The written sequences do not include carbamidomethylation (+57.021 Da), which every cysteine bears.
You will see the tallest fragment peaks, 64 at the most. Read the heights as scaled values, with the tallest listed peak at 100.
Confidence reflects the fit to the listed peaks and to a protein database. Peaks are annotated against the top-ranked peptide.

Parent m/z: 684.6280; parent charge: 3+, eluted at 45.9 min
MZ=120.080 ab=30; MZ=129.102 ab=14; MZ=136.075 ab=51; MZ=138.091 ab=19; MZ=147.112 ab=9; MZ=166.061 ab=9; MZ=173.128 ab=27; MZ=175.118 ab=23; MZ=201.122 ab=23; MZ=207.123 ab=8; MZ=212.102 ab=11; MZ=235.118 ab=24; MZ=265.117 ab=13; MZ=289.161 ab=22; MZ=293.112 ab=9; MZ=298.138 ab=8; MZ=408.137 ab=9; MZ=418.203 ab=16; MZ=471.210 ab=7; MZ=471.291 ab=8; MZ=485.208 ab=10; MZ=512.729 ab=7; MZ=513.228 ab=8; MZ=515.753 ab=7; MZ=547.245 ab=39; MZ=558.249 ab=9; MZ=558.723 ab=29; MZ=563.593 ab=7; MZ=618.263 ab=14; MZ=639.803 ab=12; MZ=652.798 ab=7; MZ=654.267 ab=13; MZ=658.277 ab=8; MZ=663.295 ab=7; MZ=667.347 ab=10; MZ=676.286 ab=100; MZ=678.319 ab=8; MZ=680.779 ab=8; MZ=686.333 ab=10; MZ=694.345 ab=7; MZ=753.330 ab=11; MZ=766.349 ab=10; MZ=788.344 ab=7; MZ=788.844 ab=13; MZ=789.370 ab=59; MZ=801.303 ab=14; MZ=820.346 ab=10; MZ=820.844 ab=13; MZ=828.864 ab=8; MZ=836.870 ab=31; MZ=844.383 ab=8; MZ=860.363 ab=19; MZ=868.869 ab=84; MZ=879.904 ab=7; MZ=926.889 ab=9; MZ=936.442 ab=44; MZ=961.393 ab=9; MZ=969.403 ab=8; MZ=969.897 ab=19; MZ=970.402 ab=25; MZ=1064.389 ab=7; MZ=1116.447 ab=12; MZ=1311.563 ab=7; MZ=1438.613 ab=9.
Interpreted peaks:
- 120.08: Imm-F
- 173.13: a2
- 175.12: y1
- 201.12: b2
- 207.12: int(PH-CO)
- 235.12: int(PH)
- 265.12: y4-H2O++
- 289.16: y2
- 298.14: b3-H2O
- 418.20: y3
- 485.21: b8++
- 547.25: y4
- 558.72: b9++
- 654.27: int(PHQM[Dioxidation]Q)
- 658.28: y5-H2O
- 663.30: precursor-CH4SO+++
- 676.29: y5
- 678.32: b6
- 788.34: y12-CH4SO++
- 789.37: y6
- 801.30: int(PHQM[Dioxidation]QM[Oxidation])
- 820.35: y12++
- 820.84: y12++ 13C
- 836.87: y13-CH4SO++
- 860.36: y13-NH3++
- 868.87: y13++
- 936.44: y7
- 961.39: y15-NH3++
- 969.40: b8
- 969.90: y15++
- 970.40: y15++ 13C
- 1116.45: b9
- 1438.61: y11-CH4SO
Proposed peptide: ISDPHQM[Dioxidation]QM[Oxidation]FLEEENR
Match probability: 90%
Next best: nothing close
PTMs: dioxidation on M7 and oxidation on M9
Chemical formula: C84H130N24O32S2
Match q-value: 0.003
Observed mass: 2050.862 Da
Order taken from the database: H5-Q6, M7-Q8

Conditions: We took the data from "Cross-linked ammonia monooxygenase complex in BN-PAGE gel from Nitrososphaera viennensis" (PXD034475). The sample was prepared from Nitrososphaera viennensis EN76. Sample conditions: strain: EN76; material: membrane protein complex (ammonia monooxygenase band); treatment: DSSO cross-linking; medium: freshwater medium with ammonium chloride and pyruvate, continuous culture; extract: DDM membrane extract, BN-PAGE band 7. The peptides come from proteins digested with trypsin. For these measurements the instrument was Q Exactive HF and fragmentation was done by HCD.